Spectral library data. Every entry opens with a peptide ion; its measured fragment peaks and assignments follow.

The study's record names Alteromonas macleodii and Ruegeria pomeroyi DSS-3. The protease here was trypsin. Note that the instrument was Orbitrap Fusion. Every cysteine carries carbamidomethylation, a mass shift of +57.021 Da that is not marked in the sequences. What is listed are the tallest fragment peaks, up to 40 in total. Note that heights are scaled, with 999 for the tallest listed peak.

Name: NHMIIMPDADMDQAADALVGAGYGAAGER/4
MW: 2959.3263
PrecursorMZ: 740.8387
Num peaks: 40
175.12 179 y1
187.07 78 int DA
193.10 72
213.09 224 int PD
235.08 76 b2-NH3
244.09 102 int DQ
252.11 294 b2
258.11 135 int AAD
274.10 112
284.12 105 int PDA
302.15 93
315.13 70 int DQA
361.18 131 y3
383.15 398 b3
399.15 340 int PDAD
432.22 166 y4
496.23 471 b4
503.26 140 y5
530.19 88 int PDADM
549.31 128
560.28 665 y6
609.32 659 b5
645.22 146 int PDADMD
705.40 187
712.36 67
723.34 284 y7
773.28 79
780.36 611 y8
833.47 79
840.44 67
851.40 197 y9
890.43 69
908.42 999 y10
977.47 113
1007.49 330 y11
1030.36 91
1037.55 121
1048.51 119
1120.58 75 y12
1138.50 148 b10
Probability: 0.99